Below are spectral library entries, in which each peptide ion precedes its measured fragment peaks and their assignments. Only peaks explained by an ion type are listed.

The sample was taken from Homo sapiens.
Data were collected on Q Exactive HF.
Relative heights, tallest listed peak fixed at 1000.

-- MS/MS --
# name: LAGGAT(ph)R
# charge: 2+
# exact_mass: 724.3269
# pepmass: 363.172
| mz | intensity | Annotation |
| ---: | ---: | ---: |
| 112.087 | 118 | imm. R-NH3 |
| 175.119 | 162 | y1 |
| 299.183 | 183 | b4 |
| 314.188 | 1000 | precursor-H3PO4++ |
| 514.289 | 101 | y6-H3PO4 |
Probability: 99%